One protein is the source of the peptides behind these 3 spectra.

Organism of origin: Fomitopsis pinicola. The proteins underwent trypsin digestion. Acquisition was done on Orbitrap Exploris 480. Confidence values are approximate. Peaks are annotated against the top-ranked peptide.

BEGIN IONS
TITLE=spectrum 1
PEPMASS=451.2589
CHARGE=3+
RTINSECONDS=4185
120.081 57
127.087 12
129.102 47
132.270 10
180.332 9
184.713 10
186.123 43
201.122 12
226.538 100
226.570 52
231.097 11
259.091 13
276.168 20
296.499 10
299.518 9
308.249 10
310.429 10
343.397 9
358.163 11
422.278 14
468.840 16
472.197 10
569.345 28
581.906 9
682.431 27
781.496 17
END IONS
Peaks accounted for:
422.28,y3 +FKK
569.35,y4 +F
682.43,y5 +L
781.50,y6 +V
472.20,b4
129.10,y1-H2O
186.12,a2
358.16,internal VEE
120.08,imm(F)
Peptide matches:
1. NVEEVVLFFKK (0.99)

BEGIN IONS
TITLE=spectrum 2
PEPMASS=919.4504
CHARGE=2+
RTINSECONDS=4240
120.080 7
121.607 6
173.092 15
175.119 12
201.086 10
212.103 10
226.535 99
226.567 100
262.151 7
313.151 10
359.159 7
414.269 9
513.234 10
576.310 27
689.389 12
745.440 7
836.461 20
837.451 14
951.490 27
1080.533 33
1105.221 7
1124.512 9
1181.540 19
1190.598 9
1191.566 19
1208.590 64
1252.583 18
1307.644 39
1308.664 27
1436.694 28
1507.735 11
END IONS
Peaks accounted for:
175.12,y1 +R
262.15,y2 +S
576.31,y5 +SNL
689.39,y6 +I
836.46,y7 +F
951.49,y8 +D
1080.53,y9 +E
1208.59,y10 +Q
1436.69,y12 +EV
1507.74,y13 +A
173.09,b2 +AT
1191.57,y10-NH3
212.10,b3-H2O
313.15,b4-H2O
513.23,b6-H2O
201.09,internal AE
359.16,internal GTAE
120.08,imm(F)
Peptide matches:
1. ATGTAEVQEDFISNLSR (0.99)

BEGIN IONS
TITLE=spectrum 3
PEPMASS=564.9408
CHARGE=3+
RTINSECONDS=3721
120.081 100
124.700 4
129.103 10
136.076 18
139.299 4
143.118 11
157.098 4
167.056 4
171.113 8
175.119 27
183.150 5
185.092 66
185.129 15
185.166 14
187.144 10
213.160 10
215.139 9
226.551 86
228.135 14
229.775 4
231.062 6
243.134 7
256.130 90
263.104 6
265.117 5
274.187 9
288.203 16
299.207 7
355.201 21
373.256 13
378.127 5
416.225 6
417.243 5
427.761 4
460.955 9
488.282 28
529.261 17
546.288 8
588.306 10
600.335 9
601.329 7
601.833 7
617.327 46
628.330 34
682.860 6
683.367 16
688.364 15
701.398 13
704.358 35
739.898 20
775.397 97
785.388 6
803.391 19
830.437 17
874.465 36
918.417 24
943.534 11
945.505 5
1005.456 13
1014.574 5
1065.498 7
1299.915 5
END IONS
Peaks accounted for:
175.12,y1 +R
274.19,y2 +V
373.26,y3 +V
488.28,y4 +D
617.33,y5 +E
688.36,y6 +A
803.39,y7 +D
918.42,y8 +D
299.21,b3 +KAV
529.26,b5 +DD
628.33,b6 +V
775.40,b7 +F
1005.46,b9 +DD
256.13,b5-H2O 2+
600.34,a6
143.12,internal AV-CO
171.11,internal AV
231.06,internal DD
263.10,internal FD
378.13,internal FDD
120.08,imm(F)
Peptide matches:
1. KAVDDVFDDAEDVVR (0.99)

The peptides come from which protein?
Coatomer subunit beta (FOMPIDRAFT_1159068, S8FZ77, Fomitopsis schrenkii).

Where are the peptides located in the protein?
NVEEVVLFFKK (350-360), KAVDDVFDDAEDVVR (689-703), ATGTAEVQEDFISNLSR (704-720).

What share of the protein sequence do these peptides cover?
A total of 43 of 954 residues (5%).